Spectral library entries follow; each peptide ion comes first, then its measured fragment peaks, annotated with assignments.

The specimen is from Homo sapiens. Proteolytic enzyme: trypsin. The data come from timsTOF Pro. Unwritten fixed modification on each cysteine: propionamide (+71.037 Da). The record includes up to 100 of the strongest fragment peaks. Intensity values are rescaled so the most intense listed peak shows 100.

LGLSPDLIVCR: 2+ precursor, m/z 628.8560
[215.147,5],
[227.176,5] <internal LI>,
[240.135,4],
[251.099,3],
[258.149,12],
[270.110,4],
[300.120,5] <internal SPD>,
[302.115,4],
[313.093,4],
[317.155,3],
[320.124,4],
[343.239,6],
[349.169,4] <y2>,
[354.215,3],
[357.177,6],
[367.183,4],
[369.171,3],
[371.232,4] <b4>,
[413.204,11] <internal LSPD>,
[424.259,3],
[426.620,4],
[431.158,4],
[434.179,3],
[434.746,4] <y7-H2O^2>,
[439.214,4],
[440.705,4],
[443.749,8] <y7^2>,
[444.248,14],
[448.236,8] <y3>,
[452.714,3],
[457.170,6],
[460.315,4],
[466.229,5],
[471.334,4],
[475.229,4],
[478.751,4] <y8-NH3^2>,
[480.152,5],
[485.270,4],
[487.259,9] <y8^2>,
[494.748,5],
[498.339,4],
[501.206,5],
[505.296,4],
[514.757,5],
[523.244,3],
[524.716,4],
[527.329,4],
[534.795,5] <y9-H2O^2>,
[542.086,4],
[543.797,9] <y9^2>,
[546.189,3],
[548.893,7],
[561.317,15] <y4>,
[565.302,3] <b6-H2O>,
[572.335,4],
[578.292,4],
[582.340,3],
[585.603,4],
[586.277,4],
[599.305,4],
[600.378,4],
[613.313,4],
[614.787,3],
[619.841,4] <precursor-H2O^2>,
[620.781,4],
[642.353,5],
[652.404,5],
[674.399,38] <y5>,
[695.291,4],
[697.099,4],
[698.370,4],
[705.370,4],
[718.393,5],
[727.392,5],
[735.357,4],
[749.422,3],
[767.435,7],
[771.374,4],
[772.395,6] <y6-NH3>,
[784.387,3],
[785.433,6],
[785.456,4],
[789.426,28] <y6>,
[791.420,4],
[799.929,3],
[849.464,5],
[869.453,5] <y7-NH3>,
[886.250,3],
[886.484,100] <y7>,
[899.474,4],
[955.511,4] <y8-H2O>,
[973.483,5],
[973.508,29] <y8>,
[983.494,4],
[1011.495,5],
[1016.479,4],
[1018.555,4],
[1028.523,24],
[1029.553,4],
[1143.608,4] <y10>
Match probability: 99%

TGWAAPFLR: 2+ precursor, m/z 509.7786
[185.673,2],
[234.137,2],
[244.112,2],
[283.155,2],
[297.204,2],
[301.130,2],
[313.079,2],
[315.104,2],
[319.188,2],
[329.164,2] <internal WAA>,
[338.183,3],
[343.215,4],
[345.160,9] <b3>,
[354.142,5],
[371.191,2],
[381.145,2],
[383.167,2],
[401.227,3],
[406.797,2],
[415.181,4],
[416.191,6] <b4>,
[416.210,2],
[422.227,2] <y7-NH3^2>,
[429.231,2],
[429.257,2],
[431.174,2],
[435.276,2] <y3>,
[441.801,3],
[442.208,7],
[443.739,2],
[451.271,2],
[454.204,2],
[458.263,3],
[460.293,3],
[474.290,2],
[476.137,2],
[477.225,2],
[478.761,2],
[483.187,6],
[486.226,2],
[488.197,3],
[488.728,2],
[489.166,2],
[500.204,2],
[500.288,4],
[515.298,11] <y4-NH3>,
[531.257,2],
[532.326,64] <y4>,
[532.355,2],
[542.229,2],
[564.348,3],
[568.281,7],
[573.362,2],
[577.346,2],
[578.290,2],
[585.354,3],
[586.336,7] <y5-NH3>,
[596.267,8],
[602.327,14],
[603.363,41] <y5>,
[605.392,2],
[613.342,2],
[614.285,3],
[635.364,2],
[653.303,2],
[657.371,3] <y6-NH3>,
[660.276,2],
[660.411,8],
[661.402,6],
[667.306,5],
[672.253,2],
[673.122,2],
[674.400,100] <y6>,
[676.397,3],
[676.414,5],
[688.422,7],
[701.391,4],
[701.414,2],
[702.443,2],
[715.417,2],
[716.306,3],
[718.342,2],
[731.423,2],
[731.442,11],
[741.358,2],
[743.388,2],
[749.420,4],
[765.123,2],
[770.337,2],
[788.491,2],
[788.509,2],
[803.454,3],
[809.419,6],
[821.474,2],
[844.470,3],
[860.476,17] <y7>,
[917.501,7] <y8>,
[927.592,2],
[932.563,2],
[970.425,3]
Match probability: 99%